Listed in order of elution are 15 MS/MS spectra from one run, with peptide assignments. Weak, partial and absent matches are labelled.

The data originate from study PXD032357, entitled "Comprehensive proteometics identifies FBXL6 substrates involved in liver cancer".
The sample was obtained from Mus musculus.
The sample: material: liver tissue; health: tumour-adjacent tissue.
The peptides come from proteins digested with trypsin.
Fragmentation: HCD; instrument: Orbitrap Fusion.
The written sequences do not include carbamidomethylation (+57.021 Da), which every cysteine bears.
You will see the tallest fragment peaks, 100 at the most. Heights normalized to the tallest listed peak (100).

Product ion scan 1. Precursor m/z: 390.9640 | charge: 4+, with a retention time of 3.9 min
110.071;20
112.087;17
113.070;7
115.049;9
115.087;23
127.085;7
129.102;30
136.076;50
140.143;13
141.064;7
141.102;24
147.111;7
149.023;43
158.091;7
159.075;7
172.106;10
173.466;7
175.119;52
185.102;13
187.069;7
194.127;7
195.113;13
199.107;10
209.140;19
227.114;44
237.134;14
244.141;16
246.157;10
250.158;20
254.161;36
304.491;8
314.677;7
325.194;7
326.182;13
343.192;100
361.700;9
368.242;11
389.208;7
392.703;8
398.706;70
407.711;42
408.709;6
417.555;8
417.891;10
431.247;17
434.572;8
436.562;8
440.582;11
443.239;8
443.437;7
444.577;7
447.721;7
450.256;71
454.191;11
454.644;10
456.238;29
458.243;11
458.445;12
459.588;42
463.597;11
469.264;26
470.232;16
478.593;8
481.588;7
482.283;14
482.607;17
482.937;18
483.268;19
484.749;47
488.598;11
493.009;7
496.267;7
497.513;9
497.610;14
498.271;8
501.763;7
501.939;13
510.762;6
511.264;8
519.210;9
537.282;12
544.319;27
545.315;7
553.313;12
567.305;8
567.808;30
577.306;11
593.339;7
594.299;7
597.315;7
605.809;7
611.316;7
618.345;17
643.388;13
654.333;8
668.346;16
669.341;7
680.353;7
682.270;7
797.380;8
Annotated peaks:
y1 +R: 175.12
y2 +A: 246.16
y3++ +P: 172.11
y4++ +R: 250.16
y5++ +E: 314.68
y6++ +G: 343.19
y7++ +E: 407.71
y8++ +P: 456.24
y8+++: 304.49
y9++ +G: 484.75
y10++ +K(gg): 605.81
y11++ +P: 654.33
y11+++: 436.56
y12+++ +R: 488.60
b2 +PR: 254.16
y1-NH3: 158.09
y3-NH3: 326.18
y4-NH3: 482.28
y5-NH3: 611.32
y6-NH3: 668.35
y7-NH3: 797.38
y7-H2O++: 398.71
y8-NH3++: 447.72
y10-NH3++: 597.32
b2-NH3: 237.13
b8-H2O++: 458.24
immonium R-NH3: 112.09
Rank 1: PRPK(gg)GPEGERPAR (very strong, 99%)
Error: -0.8 ppm; Explained intensity: 36%; Precursor neutral mass: 1559.827 Da; Order not shown by the fragments: none

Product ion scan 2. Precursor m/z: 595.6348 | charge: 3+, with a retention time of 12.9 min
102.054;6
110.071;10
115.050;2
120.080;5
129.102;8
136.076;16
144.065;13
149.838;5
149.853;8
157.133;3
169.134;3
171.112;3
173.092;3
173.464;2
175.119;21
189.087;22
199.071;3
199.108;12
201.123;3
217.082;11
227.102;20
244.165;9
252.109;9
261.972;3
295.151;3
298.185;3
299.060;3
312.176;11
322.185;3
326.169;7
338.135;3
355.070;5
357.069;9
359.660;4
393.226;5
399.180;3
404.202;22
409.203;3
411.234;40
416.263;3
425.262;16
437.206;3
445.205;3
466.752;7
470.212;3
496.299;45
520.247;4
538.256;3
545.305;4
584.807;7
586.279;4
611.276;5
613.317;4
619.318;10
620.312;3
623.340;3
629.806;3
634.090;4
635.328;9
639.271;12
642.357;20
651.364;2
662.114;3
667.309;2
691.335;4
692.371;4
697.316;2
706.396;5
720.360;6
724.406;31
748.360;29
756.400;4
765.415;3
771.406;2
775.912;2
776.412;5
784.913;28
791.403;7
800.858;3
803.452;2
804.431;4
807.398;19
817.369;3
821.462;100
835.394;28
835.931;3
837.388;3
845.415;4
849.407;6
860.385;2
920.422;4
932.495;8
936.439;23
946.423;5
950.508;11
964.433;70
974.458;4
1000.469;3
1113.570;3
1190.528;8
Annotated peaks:
y1 +R: 175.12
y3 +IQ: 416.26
y4 +E: 545.31
y5 +P: 642.36
y6 +E: 771.41
y8 +DN: 1000.47
a1: 102.05
a2: 173.09
Rank 1: EAVEK(gg)LDNEPEIQR at M+1 (weak, 60%)
Precursor neutral mass: 1783.883 Da (M+1 peak)

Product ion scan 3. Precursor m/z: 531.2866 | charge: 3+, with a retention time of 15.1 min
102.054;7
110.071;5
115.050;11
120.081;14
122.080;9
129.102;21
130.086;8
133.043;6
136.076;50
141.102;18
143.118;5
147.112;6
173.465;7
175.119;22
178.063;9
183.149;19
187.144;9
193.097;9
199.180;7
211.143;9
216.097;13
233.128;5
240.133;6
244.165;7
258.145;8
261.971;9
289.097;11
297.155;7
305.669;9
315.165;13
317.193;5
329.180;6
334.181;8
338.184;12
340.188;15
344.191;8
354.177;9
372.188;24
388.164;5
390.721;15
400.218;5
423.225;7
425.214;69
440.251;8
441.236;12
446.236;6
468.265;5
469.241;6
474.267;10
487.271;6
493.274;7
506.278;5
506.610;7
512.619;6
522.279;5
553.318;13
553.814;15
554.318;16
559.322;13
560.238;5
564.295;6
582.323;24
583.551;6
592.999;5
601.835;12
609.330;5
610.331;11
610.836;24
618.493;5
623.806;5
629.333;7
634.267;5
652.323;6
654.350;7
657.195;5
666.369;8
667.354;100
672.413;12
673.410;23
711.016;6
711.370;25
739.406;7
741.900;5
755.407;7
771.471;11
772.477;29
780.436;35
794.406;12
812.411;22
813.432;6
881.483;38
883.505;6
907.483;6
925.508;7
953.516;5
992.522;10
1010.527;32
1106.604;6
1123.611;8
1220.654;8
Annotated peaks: no ion series assigned
Rank 1: no confident match
Precursor neutral mass: 1590.838 Da

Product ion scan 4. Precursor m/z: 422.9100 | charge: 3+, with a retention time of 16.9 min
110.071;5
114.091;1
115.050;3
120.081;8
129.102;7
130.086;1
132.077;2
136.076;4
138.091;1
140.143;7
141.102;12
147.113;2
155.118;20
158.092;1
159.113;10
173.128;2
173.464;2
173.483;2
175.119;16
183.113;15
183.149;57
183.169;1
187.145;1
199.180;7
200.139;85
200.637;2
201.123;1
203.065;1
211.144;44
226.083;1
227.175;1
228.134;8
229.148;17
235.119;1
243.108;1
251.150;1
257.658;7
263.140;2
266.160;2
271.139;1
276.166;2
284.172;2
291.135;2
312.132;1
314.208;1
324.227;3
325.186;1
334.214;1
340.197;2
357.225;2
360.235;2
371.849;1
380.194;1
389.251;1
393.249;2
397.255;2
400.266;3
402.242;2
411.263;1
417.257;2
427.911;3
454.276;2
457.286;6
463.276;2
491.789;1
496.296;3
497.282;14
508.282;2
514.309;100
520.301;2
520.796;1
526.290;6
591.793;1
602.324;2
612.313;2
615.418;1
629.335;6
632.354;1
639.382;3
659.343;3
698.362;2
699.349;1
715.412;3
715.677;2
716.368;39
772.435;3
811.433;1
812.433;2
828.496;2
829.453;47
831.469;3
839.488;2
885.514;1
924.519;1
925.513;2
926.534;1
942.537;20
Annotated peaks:
y1 +R: 175.12
y2 +K(gg): 417.26
y3 +P: 514.31
y3++: 257.66
y4 +D: 629.34
y5 +S: 716.37
y6 +I: 829.45
y7 +L: 942.54
y8++ +P: 520.30
b2 +NI: 228.13
b3 +P: 325.19
y1-NH3: 158.09
y3-H2O: 496.30
y3-NH3: 497.28
y4-NH3: 612.31
y5-H2O: 698.36
y6-NH3: 812.43
y7-H2O: 924.52
y7-NH3: 925.51
a2: 200.14
int. IS-CO: 173.13
int. IS-H2O: 183.11
int. IP-CO: 183.15
int. LI-CO: 199.18
int. IS: 201.12
int. SD: 203.07
int. IP: 211.14
int. LI: 227.18
int. LIS: 314.21
int. IPL: 324.23
int. PK(gg): 340.20
int. PLIS: 411.26
int. PLISD: 526.29
Rank 1: NIPLISDPK(gg)R (very strong, 99%)
Error: -0.8 ppm; Explained intensity: 73%; Precursor neutral mass: 1265.708 Da; Order not shown by the fragments: N1-I2

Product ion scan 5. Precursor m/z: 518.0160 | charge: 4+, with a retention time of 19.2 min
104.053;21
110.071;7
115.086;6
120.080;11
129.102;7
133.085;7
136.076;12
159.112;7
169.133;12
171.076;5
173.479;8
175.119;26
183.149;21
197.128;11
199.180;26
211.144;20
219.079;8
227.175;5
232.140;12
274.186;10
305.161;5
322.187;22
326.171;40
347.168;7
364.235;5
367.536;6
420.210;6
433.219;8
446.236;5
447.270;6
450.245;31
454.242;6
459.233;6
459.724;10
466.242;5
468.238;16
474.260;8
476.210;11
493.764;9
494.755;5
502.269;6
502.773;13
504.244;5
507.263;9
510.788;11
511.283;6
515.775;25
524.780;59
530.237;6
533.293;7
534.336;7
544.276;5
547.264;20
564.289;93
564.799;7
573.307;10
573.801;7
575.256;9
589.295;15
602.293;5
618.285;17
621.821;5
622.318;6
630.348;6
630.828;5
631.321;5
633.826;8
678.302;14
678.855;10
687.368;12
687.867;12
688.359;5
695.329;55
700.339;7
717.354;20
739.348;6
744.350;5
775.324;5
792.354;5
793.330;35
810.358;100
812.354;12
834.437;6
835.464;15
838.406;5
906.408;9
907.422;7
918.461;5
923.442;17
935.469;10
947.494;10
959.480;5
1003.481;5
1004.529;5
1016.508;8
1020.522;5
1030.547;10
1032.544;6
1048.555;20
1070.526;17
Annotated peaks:
y1 +R: 175.12
y2 +F: 322.19
y3 +Q: 450.25
y4 +N: 564.29
y5 +M: 695.33
y6 +D: 810.36
y7 +L: 923.44
b2 +LP: 211.14
b4 +VH: 447.27
b8++: 474.26
b9 +T: 1048.56
b9++: 524.78
b10++ +P: 573.31
b12++ +LD: 687.37
y2-NH3: 305.16
y3-NH3: 433.22
y4-NH3: 547.26
y5-NH3: 678.30
y6-H2O: 792.35
y6-NH3: 793.33
y7-NH3: 906.41
b9-H2O: 1030.55
b9-H2O++: 515.78
b10-NH3++: 564.80
b12-NH3++: 678.86
a2: 183.15
int. PV-CO: 169.13
int. PV: 197.13
int. PLD: 326.17
immonium M: 104.05
immonium H: 110.07
immonium F: 120.08
b12++ isotope: 687.87
Rank 1: LPVHK(gg)SGNTPLDMNQFR at M+1 (very strong, 99%)
Explained intensity: 58%; Precursor neutral mass: 2068.035 Da (M+1 peak); Order not shown by the fragments: L1-P2, V3-H4, K5-N8

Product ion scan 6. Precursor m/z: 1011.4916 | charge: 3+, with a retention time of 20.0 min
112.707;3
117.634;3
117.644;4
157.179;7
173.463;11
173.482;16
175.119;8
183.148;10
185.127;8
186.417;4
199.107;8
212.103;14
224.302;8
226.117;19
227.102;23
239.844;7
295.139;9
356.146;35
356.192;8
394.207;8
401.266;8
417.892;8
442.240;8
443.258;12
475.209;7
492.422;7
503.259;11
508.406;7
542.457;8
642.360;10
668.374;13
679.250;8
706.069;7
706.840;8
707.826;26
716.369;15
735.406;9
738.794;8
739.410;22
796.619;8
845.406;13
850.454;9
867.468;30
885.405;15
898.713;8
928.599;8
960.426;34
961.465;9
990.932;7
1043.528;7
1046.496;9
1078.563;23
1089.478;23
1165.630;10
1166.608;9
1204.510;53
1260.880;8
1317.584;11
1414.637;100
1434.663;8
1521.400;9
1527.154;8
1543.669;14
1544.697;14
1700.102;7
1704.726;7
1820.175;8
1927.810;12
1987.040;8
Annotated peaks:
y1 +R: 175.12
y4 +QAE: 503.26
y6 +NV: 716.37
y7 +E: 845.41
y8 +D: 960.43
y9 +E: 1089.48
y10 +D: 1204.51
y11 +I: 1317.58
y12 +P: 1414.64
y12++: 707.83
y13 +E: 1543.67
y15++ +PE: 885.41
y17++ +PN: 990.93
b2 +IA: 185.13
int. PEE: 356.15
int. K(gg)AQ: 442.24
int. SLK(gg): 443.26
int. PQSLK(gg): 668.37
int. PQSLK(gg)A: 739.41
Rank 1: IAPQSLK(gg)AQPNPEEPIDEDENVQAER at M+1 (very strong, 98%)
Explained intensity: 47%; Precursor neutral mass: 3031.453 Da (M+1 peak); Order not shown by the fragments: I1-A2, P3-Q9, P10-N11, P12-E13, N21-V22, Q23-E25

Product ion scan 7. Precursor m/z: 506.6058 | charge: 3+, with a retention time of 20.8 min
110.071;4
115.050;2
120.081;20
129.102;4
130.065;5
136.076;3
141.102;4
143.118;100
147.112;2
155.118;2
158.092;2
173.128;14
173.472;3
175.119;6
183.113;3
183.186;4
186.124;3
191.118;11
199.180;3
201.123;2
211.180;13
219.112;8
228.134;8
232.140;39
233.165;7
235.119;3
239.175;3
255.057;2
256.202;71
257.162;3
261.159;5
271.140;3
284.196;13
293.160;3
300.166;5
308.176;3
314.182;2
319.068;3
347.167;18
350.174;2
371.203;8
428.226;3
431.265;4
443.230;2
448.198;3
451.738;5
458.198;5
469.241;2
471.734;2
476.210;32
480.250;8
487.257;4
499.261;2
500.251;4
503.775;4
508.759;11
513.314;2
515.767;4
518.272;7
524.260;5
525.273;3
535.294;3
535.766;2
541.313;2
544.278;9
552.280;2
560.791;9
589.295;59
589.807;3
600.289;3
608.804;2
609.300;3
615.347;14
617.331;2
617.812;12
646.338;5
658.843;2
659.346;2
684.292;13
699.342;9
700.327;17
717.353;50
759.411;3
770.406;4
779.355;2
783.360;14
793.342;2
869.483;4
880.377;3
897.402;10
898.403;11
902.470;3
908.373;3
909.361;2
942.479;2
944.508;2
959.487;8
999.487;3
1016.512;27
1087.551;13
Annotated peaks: no ion series assigned
Rank 1: no confident match
Precursor neutral mass: 1516.796 Da

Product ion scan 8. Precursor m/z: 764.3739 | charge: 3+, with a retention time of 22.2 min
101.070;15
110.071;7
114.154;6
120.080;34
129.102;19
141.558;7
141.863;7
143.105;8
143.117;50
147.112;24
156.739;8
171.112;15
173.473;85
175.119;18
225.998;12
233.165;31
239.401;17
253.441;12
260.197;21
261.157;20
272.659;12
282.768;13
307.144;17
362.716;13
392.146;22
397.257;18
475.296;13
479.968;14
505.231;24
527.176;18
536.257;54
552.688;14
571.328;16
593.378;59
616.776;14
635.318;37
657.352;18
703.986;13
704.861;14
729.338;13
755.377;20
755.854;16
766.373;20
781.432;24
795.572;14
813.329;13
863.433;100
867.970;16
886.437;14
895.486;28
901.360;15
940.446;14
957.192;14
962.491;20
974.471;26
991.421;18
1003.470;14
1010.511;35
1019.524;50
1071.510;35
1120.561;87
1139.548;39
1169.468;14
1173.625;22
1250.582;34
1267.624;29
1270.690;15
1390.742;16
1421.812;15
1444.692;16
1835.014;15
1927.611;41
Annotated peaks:
y1 +R: 175.12
y4 +TME: 536.26
y5 +V: 635.32
y7 +VE: 863.43
y8 +V: 962.49
y9 +G: 1019.52
y10 +T: 1120.56
b2 +GI: 171.11
b15-NH3++: 755.38
a2: 143.12
Rank 1: GIGNEEEGAAK(gg)TGVVEVTMER at M+1 (strong, 90%)
Explained intensity: 27%; Precursor neutral mass: 2290.100 Da (M+1 peak); Order not shown by the fragments: G1-I2, G3-K11, V15-E16, T18-E20

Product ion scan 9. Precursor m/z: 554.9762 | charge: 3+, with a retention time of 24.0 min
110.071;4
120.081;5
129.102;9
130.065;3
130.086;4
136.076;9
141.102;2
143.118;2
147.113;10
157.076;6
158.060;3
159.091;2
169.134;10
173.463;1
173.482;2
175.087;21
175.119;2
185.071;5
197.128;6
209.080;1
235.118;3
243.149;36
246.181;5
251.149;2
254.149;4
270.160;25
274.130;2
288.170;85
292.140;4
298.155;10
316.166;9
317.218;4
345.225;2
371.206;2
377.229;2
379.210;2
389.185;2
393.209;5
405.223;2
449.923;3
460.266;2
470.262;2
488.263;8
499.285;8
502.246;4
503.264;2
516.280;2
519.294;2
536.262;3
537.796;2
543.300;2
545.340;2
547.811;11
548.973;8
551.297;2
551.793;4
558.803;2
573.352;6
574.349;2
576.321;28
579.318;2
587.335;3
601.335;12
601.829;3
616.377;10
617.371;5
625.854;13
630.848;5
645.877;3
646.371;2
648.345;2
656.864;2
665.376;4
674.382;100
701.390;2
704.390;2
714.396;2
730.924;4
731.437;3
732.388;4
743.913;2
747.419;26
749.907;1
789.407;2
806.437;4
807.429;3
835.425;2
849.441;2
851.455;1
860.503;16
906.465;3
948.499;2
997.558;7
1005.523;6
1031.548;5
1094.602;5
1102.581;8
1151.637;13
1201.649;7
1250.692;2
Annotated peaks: no ion series assigned
Rank 1: unassigned
Precursor neutral mass: 1661.907 Da

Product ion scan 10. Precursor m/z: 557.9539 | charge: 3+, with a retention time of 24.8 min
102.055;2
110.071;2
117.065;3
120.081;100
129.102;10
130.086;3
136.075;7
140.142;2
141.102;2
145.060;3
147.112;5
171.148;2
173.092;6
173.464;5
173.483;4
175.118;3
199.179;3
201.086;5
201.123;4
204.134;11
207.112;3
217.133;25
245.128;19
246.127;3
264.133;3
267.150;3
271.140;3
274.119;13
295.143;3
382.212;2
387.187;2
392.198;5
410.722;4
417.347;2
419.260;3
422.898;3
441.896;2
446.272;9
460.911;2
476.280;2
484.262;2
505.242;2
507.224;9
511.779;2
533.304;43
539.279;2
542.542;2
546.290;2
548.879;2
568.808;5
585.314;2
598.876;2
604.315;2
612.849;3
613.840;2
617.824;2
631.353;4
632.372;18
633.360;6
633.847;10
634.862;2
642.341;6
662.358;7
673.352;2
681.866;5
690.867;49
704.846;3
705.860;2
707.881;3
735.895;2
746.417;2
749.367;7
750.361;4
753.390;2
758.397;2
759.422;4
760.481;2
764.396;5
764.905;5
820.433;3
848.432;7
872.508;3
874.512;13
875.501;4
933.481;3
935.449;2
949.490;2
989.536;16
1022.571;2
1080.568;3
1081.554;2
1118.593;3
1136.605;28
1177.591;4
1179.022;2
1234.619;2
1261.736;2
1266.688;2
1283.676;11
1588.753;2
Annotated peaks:
y1 +K: 147.11
y2 +G: 204.13
y3 +K(gg): 446.27
y4 +S: 533.30
y5 +V: 632.37
y6 +K(gg): 874.51
y7 +D: 989.54
y8 +F: 1136.61
y8++: 568.81
y9 +F: 1283.68
y9++: 642.34
y10++ +P: 690.87
y10+++: 460.91
y11++ +F: 764.40
b2 +GS: 145.06
y1-H2O: 129.10
y1-NH3: 130.09
y8-H2O: 1118.59
y10-H2O++: 681.87
b3-H2O: 274.12
a2: 117.07
a3: 264.13
int. FP-CO: 217.13
int. FP: 245.13
int. FF-CO: 267.15
int. FF: 295.14
int. FPF: 392.20
int. FDK(gg): 505.24
int. PFFD: 507.22
int. PFFDK(gg)V: 848.43
immonium F: 120.08
Rank 1: GSFPFFDK(gg)VSK(gg)GK (strong, 85%)
Error: -1.1 ppm; Explained intensity: 68%; Precursor neutral mass: 1670.840 Da; Order not shown by the fragments: G1-S2

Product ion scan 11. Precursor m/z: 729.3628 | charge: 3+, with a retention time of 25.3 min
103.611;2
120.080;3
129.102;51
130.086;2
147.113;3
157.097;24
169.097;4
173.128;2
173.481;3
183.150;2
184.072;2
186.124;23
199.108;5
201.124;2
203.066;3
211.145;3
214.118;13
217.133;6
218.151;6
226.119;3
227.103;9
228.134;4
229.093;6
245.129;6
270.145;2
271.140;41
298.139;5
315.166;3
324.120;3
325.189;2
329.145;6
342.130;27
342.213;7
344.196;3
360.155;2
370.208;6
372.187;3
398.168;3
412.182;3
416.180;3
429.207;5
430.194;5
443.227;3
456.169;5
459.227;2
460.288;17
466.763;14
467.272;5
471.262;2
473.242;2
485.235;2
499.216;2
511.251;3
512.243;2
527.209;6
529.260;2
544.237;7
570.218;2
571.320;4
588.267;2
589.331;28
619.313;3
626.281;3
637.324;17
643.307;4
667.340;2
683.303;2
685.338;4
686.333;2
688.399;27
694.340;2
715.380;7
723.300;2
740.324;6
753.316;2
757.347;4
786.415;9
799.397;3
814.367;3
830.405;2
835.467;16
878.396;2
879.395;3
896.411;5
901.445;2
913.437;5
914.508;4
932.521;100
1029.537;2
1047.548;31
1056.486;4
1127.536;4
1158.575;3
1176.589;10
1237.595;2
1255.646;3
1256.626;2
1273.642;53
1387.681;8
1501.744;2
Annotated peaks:
y1 +K: 147.11
y2 +A: 218.15
y3 +K(gg): 460.29
y4 +E: 589.33
y5 +V: 688.40
y6 +F: 835.47
y7 +P: 932.52
y7++: 466.76
y8 +D: 1047.55
y9 +E: 1176.59
y10 +P: 1273.64
y10++: 637.32
y11 +N: 1387.68
y11++: 694.34
b2 +GV: 157.10
b3 +N: 271.14
b4 +V: 370.21
b5 +D: 485.24
b8 +SLN: 799.40
b9 +N: 913.44
y1-NH3: 130.09
y2-NH3: 201.12
y4-H2O: 571.32
y7-H2O: 914.51
y8-H2O: 1029.54
y9-H2O: 1158.58
y10-NH3: 1256.63
b7-H2O: 667.34
b9-NH3: 896.41
a2: 129.10
a4: 342.21
int. VN-CO: 186.12
int. PE-CO: 199.11
int. DS: 203.07
int. VN: 214.12
int. PF-CO: 217.13
int. PE: 227.10
int. LN: 228.13
int. NN: 229.09
int. PF: 245.13
int. SLN: 315.17
int. PED-H2O: 324.12
int. NVD: 329.15
int. PED: 342.13
int. PFV: 344.20
int. DPF: 360.16
int. EK(gg): 372.19
int. NVDS: 416.18
int. SLNN: 429.21
int. DSLN: 430.19
int. EK(gg)A: 443.23
int. NPED: 456.17
int. DPFV: 459.23
int. PFVE: 473.24
int. PFVEK(gg): 715.38
int. PFVEK(gg)A: 786.42
immonium F: 120.08
Rank 1: GVNVDSLNNPEDPFVEK(gg)AK (very strong, 99%)
Error: +0.7 ppm; Explained intensity: 83%; Precursor neutral mass: 2185.067 Da; Order not shown by the fragments: G1-V2, S6-N8

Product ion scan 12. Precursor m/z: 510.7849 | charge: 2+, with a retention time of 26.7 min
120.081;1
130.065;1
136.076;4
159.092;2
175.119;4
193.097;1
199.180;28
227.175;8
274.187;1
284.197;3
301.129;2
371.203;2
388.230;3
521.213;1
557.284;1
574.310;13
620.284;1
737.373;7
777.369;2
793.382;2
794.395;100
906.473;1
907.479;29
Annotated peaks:
y1 +R: 175.12
y2 +V: 274.19
y3 +N: 388.23
y4 +W: 574.31
y5 +Y: 737.37
y6 +G: 794.40
y7 +L: 907.48
b2 +IL: 227.18
b3 +G: 284.20
y3-NH3: 371.20
y4-NH3: 557.28
y6-NH3: 777.37
a2: 199.18
int. WN: 301.13
int. GYWN: 521.21
immonium Y: 136.08
immonium W: 159.09
Rank 1: ILGYWNVR (very strong, 99%)
Error: -0.0 ppm; Explained intensity: 96%; Precursor neutral mass: 1019.555 Da; Order not shown by the fragments: none

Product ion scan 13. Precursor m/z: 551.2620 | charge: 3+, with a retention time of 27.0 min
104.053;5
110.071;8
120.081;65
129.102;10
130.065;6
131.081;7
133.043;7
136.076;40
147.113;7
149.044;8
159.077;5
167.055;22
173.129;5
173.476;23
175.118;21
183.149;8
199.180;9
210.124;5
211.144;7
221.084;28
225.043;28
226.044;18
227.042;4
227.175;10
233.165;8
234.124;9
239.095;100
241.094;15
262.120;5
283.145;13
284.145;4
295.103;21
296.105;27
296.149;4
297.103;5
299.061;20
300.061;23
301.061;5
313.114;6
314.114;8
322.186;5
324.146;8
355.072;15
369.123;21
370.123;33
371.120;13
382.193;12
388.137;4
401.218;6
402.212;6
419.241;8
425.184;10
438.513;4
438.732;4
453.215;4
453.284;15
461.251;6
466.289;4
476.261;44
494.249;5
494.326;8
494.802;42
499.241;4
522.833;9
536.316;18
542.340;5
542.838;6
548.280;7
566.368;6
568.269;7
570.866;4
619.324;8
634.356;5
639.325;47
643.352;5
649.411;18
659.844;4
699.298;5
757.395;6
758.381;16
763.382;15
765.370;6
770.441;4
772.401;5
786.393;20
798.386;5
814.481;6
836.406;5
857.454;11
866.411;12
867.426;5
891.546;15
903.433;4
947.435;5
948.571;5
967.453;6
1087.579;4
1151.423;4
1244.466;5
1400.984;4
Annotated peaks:
y1 +R: 175.12
y2 +F: 322.19
y3 +P: 419.24
y3++: 210.12
y4 +G: 476.26
y5 +Y: 639.33
y6 +F: 786.39
b2 +SA: 159.08
b3 +K(gg): 401.22
b4 +F: 548.28
b5 +A: 619.32
y3-NH3: 402.21
b7-NH3++: 425.18
a2: 131.08
int. AK(gg)F: 461.25
immonium F: 120.08
immonium C(cam): 133.04
immonium Y: 136.08
Rank 1: SAK(gg)FASCFYGPFR (very strong, 99%)
Error: +1.7 ppm; Explained intensity: 26%; Precursor neutral mass: 1650.764 Da; Order not shown by the fragments: S1-A2, S6-C7

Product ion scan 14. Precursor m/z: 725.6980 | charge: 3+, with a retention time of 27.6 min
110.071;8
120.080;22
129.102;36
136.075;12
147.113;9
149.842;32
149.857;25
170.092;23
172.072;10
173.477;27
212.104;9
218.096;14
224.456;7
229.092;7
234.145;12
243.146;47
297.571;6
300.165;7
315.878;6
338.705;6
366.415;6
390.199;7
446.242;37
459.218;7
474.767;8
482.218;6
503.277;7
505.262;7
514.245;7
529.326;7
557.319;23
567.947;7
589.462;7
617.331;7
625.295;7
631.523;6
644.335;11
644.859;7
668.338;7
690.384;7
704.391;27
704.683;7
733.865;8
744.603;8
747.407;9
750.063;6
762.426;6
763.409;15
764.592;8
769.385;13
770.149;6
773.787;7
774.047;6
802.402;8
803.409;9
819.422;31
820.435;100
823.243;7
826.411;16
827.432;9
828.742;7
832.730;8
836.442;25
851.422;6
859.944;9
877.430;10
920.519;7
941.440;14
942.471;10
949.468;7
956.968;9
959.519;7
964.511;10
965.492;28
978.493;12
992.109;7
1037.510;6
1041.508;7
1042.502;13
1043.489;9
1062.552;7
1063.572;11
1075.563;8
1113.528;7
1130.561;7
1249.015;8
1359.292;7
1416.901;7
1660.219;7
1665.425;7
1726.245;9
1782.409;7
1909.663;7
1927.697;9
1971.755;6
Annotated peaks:
y1 +K: 147.11
y2 +S: 234.15
y7: 769.39
y8 +G: 826.41
y9 +N(deam): 941.44
y10 +T: 1042.50
y11 +A: 1113.53
b5: 557.32
b6 +F: 704.39
b7 +D: 819.42
b10++ +K(gg)AT: 617.33
y1-H2O: 129.10
y10-CH4SO: 978.49
b7-NH3: 802.40
a5: 529.33
immonium F: 120.08
b7-NH3 isotope: 803.41
Rank 1: GRFPVFDK(gg)ATN(deam)GM(ox)GLAFSK at M+1 (strong, 90%)
Explained intensity: 23%; Precursor neutral mass: 2174.072 Da (M+1 peak); Order not shown by the fragments: G1-V5, M13-F17

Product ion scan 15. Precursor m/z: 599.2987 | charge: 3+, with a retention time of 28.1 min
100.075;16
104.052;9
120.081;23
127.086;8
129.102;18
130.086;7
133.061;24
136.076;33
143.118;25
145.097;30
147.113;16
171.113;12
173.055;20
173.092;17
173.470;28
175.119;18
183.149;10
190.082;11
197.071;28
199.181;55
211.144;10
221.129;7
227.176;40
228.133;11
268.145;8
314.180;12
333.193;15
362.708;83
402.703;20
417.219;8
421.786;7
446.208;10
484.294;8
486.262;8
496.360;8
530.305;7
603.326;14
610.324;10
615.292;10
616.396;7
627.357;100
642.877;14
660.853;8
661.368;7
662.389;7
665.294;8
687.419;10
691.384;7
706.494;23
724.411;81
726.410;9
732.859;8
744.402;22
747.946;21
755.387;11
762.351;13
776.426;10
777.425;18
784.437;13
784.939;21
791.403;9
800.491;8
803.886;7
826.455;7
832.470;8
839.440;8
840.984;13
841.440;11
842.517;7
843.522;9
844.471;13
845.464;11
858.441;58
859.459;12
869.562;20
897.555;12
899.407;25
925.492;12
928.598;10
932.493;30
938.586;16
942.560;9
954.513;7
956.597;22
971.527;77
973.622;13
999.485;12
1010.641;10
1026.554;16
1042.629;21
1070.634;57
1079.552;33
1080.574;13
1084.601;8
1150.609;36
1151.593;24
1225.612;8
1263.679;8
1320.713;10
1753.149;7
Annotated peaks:
y1 +K: 147.11
y2 +W: 333.19
y5 +GNV: 603.33
y6 +K(gg): 845.46
y7 +S: 932.49
y8 +F: 1079.55
y9 +A: 1150.61
y10 +L: 1263.68
y11 +G: 1320.71
y11++: 660.85
b2 +AT: 173.09
y1-H2O: 129.10
y1-NH3: 130.09
y14-NH3++: 803.89
a2: 145.10
immonium M: 104.05
immonium F: 120.08
Rank 1: ATN(deam)GMGLAFSK(gg)GNVWK (strong, 90%)
Error: +1.1 ppm; Explained intensity: 16%; Precursor neutral mass: 1794.874 Da; Order not shown by the fragments: A1-T2, N3-M5, G12-V14